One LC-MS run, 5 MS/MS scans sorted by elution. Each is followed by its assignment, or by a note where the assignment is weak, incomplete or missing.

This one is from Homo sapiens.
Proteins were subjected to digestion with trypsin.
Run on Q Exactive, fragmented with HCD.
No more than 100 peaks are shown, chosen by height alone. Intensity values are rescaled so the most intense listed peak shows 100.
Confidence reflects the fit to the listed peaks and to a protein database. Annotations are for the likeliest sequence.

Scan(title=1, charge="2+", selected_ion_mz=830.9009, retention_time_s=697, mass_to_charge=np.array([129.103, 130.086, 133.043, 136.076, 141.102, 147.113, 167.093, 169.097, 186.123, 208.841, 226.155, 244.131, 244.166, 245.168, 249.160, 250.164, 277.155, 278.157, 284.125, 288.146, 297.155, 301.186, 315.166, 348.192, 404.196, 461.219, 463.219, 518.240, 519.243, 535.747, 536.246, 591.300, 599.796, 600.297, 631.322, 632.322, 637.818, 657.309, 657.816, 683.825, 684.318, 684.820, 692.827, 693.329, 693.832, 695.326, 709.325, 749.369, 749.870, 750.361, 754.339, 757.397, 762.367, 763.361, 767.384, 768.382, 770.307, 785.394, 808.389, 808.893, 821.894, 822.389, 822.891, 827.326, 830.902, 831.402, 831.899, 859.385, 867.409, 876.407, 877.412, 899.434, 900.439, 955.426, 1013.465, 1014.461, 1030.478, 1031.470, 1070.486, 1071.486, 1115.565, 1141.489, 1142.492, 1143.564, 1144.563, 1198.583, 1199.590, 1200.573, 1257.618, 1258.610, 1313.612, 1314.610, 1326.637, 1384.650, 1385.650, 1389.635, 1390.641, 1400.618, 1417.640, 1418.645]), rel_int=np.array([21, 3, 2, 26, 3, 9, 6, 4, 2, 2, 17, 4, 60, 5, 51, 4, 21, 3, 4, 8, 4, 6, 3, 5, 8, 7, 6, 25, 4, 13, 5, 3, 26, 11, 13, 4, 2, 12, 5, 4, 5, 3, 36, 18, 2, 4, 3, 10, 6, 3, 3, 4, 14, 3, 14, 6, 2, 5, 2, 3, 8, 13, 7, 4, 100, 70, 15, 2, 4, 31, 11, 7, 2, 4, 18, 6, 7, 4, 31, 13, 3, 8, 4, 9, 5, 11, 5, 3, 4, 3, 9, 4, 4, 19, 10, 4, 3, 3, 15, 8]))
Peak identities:
- y(1) +K, 147.11
- y(2) +P, 244.17
- y(3) +C[Carbamidomethyl], 404.20
- y(4) +G, 461.22
- y(5) +G, 518.24
- y(6) +L, 631.32
- y(7) +M, 762.37
- y(8) +N, 876.41
- y(9) +H[Carbamidomethyl], 1070.49
- y(9)^2, 535.75
- y(10) +K, 1198.58
- y(10)^2, 599.80
- y(11) +D, 1313.61
- y(11)^2, 657.31
- y(12) +A, 1384.65
- y(12)^2, 692.83
- y(13)^2 +I, 749.37
- b(2) +YI, 277.16
- b(3) +A, 348.19
- b(4) +D, 463.22
- b(6) +KH[Carbamidomethyl], 785.39
- b(7) +N, 899.43
- b(8) +M, 1030.48
- b(9) +L, 1143.56
- b(12) +GGC[Carbamidomethyl], 1417.64
- b(12)^2, 709.33
- y(1)-H2O, 129.10
- y(1)-NH3, 130.09
- y(2)-H2O, 226.16
- y(8)-NH3, 859.39
- y(12)-H2O^2, 683.83
- y(12)-NH3^2, 684.32
- b(6)-H2O, 767.38
- b(12)-NH3, 1400.62
- a(2), 249.16
- a(6), 757.40
- a(9), 1115.57
- a(12), 1389.64
- precursor-H2O^2, 821.89
- precursor-NH3^2, 822.39
- precursor^2, 830.90
- int. DK, 244.13
- int. ADK, 315.17
- imm. C(cam), 133.04
- imm. Y, 136.08
- y(2) iso1, 245.17
- a(2) iso1, 250.16
- b(2) iso1, 278.16
- y(5) iso1, 519.24
- y(9)^2 iso1, 536.25
- y(10)^2 iso1, 600.30
- y(6) iso1, 632.32
- y(11)^2 iso1, 657.82
- y(12)-NH3^2 iso1, 684.82
- y(12)^2 iso1, 693.33
- y(12)^2 iso2, 693.83
- y(13)^2 iso1, 749.87
- b(6)-H2O iso1, 768.38
- precursor-NH3^2 iso1, 822.89
- precursor^2 iso1, 831.40
- precursor^2 iso2, 831.90
- y(8) iso1, 877.41
- b(7) iso1, 900.44
- y(9) iso1, 1071.49
- b(9) iso1, 1144.56
- y(10) iso1, 1199.59
- y(11) iso1, 1314.61
- y(12) iso1, 1385.65
- a(12) iso1, 1390.64
- b(12) iso1, 1418.65
Proposed peptides: {"YIADKH[Carbamidomethyl]NMLGGC[Carbamidomethyl]PK": 0.70, "YIADK[Carbamidomethyl]HNMLGGC[Carbamidomethyl]PK": 0.05}
Same sequence; the site is what is uncertain.

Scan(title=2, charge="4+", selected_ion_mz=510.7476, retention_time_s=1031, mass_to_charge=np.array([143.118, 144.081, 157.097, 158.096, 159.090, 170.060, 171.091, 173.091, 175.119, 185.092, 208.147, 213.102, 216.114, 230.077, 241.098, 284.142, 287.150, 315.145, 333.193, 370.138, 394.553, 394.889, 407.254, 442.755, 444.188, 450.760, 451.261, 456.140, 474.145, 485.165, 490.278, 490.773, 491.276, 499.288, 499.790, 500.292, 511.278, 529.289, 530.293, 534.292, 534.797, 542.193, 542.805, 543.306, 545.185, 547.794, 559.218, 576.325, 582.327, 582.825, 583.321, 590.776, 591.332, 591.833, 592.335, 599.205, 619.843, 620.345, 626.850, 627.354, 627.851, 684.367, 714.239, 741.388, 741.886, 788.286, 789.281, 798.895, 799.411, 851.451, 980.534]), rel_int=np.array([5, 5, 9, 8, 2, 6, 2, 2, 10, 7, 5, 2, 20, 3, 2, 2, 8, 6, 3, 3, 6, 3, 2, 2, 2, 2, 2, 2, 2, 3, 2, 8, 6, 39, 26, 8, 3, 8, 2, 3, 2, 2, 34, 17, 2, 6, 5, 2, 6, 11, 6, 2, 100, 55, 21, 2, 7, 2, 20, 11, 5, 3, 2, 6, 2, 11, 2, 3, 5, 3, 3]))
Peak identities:
- y(1) +R, 175.12
- y(4) +PWA, 529.29
- y(7)^2 +SKR, 450.76
- y(8)^2 +P, 499.29
- y(8)^3, 333.19
- y(9)^2 +S, 542.81
- y(10)^2 +P, 591.33
- y(10)^3, 394.55
- y(11)^2 +A, 626.85
- y(12)^2 +D, 684.37
- y(14)^2 +GG, 741.39
- y(15)^2 +D, 798.90
- b(2) +[Carbamidomethyl]-WA, 315.15
- b(3) +E, 444.19
- b(4) +D, 559.22
- b(7) +GGD, 788.29
- y(4)-H2O, 511.28
- y(8)-NH3, 980.53
- y(8)-H2O^2, 490.28
- y(8)-NH3^2, 490.77
- y(9)-NH3^2, 534.29
- y(10)-H2O^2, 582.33
- y(10)-NH3^2, 582.83
- a(1), 216.11
- a(2), 287.15
- int. PS-CO, 157.10
- int. PS, 185.09
- int. DGG, 230.08
- int. PW, 284.14
- imm. W, 159.09
- y(10)^3 iso1, 394.89
- y(7)^2 iso1, 451.26
- y(8)-NH3^2 iso1, 491.28
- y(8)^2 iso1, 499.79
- y(8)^2 iso2, 500.29
- y(4) iso1, 530.29
- y(9)-NH3^2 iso1, 534.80
- y(9)^2 iso1, 543.31
- y(10)^2 iso1, 591.83
- y(10)^2 iso2, 592.34
- y(11)^2 iso1, 627.35
- y(11)^2 iso2, 627.85
- y(14)^2 iso1, 741.89
Proposed peptides: {"[Carbamidomethyl]-WAEDGGDAPSPSKRPWAR": 0.65, "WAE[Carbamidomethyl]DGGDAPSPSKRPWAR": 0.05}
Same sequence; the site is what is uncertain.

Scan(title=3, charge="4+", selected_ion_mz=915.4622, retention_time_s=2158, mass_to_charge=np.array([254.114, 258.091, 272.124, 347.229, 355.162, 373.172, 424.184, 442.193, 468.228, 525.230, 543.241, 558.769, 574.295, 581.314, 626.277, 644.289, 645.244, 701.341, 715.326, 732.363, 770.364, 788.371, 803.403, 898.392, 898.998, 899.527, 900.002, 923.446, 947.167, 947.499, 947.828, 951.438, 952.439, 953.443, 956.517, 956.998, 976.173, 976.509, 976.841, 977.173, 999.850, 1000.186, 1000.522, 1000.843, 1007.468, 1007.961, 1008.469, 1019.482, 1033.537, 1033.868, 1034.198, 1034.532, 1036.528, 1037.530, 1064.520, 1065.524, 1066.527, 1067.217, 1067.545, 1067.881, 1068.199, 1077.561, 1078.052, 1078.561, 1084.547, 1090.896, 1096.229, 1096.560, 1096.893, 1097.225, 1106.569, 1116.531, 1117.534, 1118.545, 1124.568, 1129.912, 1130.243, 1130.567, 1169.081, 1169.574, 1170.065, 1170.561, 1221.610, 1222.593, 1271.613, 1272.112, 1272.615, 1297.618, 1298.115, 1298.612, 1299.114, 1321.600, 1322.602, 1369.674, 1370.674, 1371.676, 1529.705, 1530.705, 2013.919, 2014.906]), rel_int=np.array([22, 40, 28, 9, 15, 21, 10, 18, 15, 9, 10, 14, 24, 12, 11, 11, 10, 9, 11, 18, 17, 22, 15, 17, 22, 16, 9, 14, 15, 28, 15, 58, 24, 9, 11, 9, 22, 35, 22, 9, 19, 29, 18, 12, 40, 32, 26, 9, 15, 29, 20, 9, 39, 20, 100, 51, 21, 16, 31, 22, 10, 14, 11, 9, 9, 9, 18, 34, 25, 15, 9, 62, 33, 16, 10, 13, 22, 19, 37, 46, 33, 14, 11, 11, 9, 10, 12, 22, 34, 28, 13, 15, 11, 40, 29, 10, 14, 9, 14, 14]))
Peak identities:
- y(3) +VTK, 347.23
- y(18)^2, 899.00
- y(19)^2 +D, 956.52
- y(22)^2 +GGQ, 1077.56
- y(28)^3, 947.17
- y(29)^3 +S, 976.17
- y(30)^3 +A, 999.85
- y(31)^3 +T, 1033.54
- y(32)^3 +T, 1067.22
- y(33)^3 +S, 1096.23
- y(34)^3 +T, 1129.91
- b(3) +[Formyl]-ATA, 272.12
- b(4) +T, 373.17
- y(19)-H2O^2, 947.50
- b(3)-H2O, 254.11
- b(4)-H2O, 355.16
- b(5)-H2O, 442.19
- b(6)-H2O, 543.24
- b(7)-H2O, 644.29
- b(8)-H2O, 715.33
- b(20)-H2O^2, 951.44
- y(29)^3 iso1, 976.51
- y(29)^3 iso2, 976.84
- y(29)^3 iso3, 977.17
- y(30)^3 iso1, 1000.19
- y(30)^3 iso2, 1000.52
- y(31)^3 iso1, 1033.87
- y(31)^3 iso2, 1034.20
- y(31)^3 iso3, 1034.53
- y(32)^3 iso1, 1067.55
- y(32)^3 iso2, 1067.88
- y(33)^3 iso1, 1096.56
- y(33)^3 iso2, 1096.89
- y(33)^3 iso3, 1097.23
- y(34)^3 iso1, 1130.24
- y(34)^3 iso2, 1130.57
Proposed peptides: {"[Formyl]-ATATSTTASPLRDGFGGQDGGELRPLQSEGAAALVTK": 0.40}

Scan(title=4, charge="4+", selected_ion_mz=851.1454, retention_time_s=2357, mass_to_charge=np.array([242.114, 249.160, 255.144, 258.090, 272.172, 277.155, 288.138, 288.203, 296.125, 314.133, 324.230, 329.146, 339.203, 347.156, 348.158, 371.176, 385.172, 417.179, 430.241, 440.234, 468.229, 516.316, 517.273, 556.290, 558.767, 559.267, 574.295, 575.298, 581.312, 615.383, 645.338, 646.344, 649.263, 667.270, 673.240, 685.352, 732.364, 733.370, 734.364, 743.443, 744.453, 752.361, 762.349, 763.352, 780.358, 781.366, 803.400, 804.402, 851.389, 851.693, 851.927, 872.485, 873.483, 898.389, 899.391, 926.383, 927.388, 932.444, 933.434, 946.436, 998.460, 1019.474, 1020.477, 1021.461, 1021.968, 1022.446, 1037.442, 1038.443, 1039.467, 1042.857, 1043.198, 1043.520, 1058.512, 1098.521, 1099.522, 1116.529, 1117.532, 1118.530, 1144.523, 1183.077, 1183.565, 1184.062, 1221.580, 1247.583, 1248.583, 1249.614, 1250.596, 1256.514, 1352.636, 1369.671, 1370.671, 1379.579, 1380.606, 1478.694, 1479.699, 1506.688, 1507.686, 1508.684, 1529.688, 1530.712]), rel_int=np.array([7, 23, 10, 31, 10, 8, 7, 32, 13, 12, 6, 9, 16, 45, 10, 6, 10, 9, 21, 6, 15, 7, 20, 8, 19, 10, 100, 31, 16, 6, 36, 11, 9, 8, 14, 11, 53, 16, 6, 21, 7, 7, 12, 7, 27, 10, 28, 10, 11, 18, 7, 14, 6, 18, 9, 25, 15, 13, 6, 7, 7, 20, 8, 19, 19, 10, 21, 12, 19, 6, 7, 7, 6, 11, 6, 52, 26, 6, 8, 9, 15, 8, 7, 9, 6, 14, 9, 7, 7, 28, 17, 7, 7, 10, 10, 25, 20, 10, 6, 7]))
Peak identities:
- y(2) +PR, 272.17
- y(4) +GT, 430.24
- y(5) +S, 517.27
- y(6) +G, 574.30
- y(7) +A, 645.34
- y(8) +S, 732.36
- y(9) +A, 803.40
- y(10) +E, 932.44
- y(11) +S, 1019.47
- y(12) +P, 1116.53
- y(12)^2, 558.77
- y(15) +PGV, 1369.67
- y(20)^2, 1021.46
- y(23)^2 +PLL, 1183.08
- b(3) +MGV, 288.14
- b(4) +E, 417.18
- b(6) +SY, 667.27
- b(7) +L, 780.36
- b(9) +PC[Carbamidomethyl], 1037.44
- b(11) +PL, 1247.58
- y(2)-NH3, 255.14
- y(6)-H2O, 556.29
- y(12)-H2O, 1098.52
- y(15)-NH3, 1352.64
- b(6)-H2O, 649.26
- b(7)-H2O, 762.35
- a(7), 752.36
- int. YL-CO, 249.16
- int. PC[Carbamidomethyl], 258.09
- int. YL, 277.16
- int. PSE-H2O, 296.13
- int. PSE, 314.13
- int. PLL, 324.23
- int. LPC[Carbamidomethyl], 371.18
- int. PSEA, 385.17
- int. LPC[Carbamidomethyl]P, 468.23
- int. PC[Carbamidomethyl]PLL, 581.31
- int. PS[Formyl]YHC[Carbamidomethyl], 673.24
- y(12)^2 iso1, 559.27
- y(6) iso1, 575.30
- y(7) iso1, 646.34
- y(8) iso1, 733.37
- b(7)-H2O iso1, 763.35
- b(7) iso1, 781.37
- y(9) iso1, 804.40
- y(11) iso1, 1020.48
- y(20)^2 iso1, 1021.97
- b(9) iso1, 1038.44
- y(12)-H2O iso1, 1099.52
- y(12) iso1, 1117.53
- y(12) iso2, 1118.53
- b(11) iso1, 1248.58
- y(15) iso1, 1370.67
Proposed peptides: {"MGVESYLPC[Carbamidomethyl]PLLPS[Formyl]YHC[Carbamidomethyl]PGVPSEASAGSGTPR": 0.85}
Formula: C147H225N39O48S3 | Precursor mass error: -0.0 ppm | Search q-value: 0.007

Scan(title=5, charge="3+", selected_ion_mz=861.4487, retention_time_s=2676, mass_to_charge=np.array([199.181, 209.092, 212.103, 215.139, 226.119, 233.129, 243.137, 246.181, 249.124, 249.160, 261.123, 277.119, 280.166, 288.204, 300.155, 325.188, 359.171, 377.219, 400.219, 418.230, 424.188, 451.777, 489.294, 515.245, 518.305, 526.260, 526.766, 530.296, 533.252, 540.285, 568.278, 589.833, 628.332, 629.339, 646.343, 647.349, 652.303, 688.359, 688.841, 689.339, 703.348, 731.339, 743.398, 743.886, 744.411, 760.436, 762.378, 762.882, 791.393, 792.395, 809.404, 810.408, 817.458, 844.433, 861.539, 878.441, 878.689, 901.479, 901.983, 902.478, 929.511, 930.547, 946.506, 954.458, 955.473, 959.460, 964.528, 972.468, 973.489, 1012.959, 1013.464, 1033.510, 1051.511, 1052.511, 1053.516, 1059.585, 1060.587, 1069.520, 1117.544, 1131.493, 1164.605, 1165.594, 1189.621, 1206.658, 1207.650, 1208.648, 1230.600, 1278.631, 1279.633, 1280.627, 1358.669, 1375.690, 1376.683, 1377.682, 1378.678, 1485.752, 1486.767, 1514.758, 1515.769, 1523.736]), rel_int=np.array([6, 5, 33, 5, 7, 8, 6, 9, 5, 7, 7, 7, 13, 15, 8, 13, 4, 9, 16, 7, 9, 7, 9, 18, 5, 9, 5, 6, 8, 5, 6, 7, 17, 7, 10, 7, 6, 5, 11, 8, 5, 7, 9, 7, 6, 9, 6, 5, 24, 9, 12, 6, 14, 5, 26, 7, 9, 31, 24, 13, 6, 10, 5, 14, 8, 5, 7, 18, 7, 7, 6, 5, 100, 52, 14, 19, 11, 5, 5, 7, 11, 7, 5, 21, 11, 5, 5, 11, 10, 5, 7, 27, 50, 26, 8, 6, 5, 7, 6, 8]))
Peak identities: -
Proposed peptides: unassigned